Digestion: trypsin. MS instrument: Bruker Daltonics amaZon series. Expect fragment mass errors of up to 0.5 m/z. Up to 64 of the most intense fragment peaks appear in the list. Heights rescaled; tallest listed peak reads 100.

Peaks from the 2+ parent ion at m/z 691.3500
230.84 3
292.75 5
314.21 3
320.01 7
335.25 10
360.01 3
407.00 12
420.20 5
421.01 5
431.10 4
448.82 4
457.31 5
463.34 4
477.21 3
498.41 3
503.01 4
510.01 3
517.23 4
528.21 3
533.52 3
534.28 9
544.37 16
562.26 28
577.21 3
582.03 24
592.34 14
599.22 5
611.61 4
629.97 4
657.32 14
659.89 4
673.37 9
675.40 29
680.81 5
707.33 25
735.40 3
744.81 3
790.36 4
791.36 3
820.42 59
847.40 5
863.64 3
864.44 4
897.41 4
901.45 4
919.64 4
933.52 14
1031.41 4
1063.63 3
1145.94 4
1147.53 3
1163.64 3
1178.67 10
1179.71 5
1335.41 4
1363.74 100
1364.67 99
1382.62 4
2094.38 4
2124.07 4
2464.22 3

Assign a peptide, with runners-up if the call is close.
FATEIIDEQMGK (almost certain)

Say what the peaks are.
820.42: y7; 675.40: b6; 562.26: b5; 707.33: y6; 582.03: y10(2+); 544.37: b5-H2O; 592.34: y5; 933.52: y8; 657.32: b6-H2O; 1178.67: b10; 335.25: y3; 534.28: a5; 1179.71: b10 13C; 919.64: b8; 790.36: b7; 901.45: b8-H2O; 463.34: y4; 431.10: b4-H2O; 1163.64: y10

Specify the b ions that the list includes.
b5, b6, b7, b8 and b10.

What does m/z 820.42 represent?
m/z 820.42 is due to y7, that is, the last 7 residues (IDEQMGK), charge 1+.

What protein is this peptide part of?
enoyl-CoA hydratase (dnm_055620, A0A975BPW0), residues 629 to 640.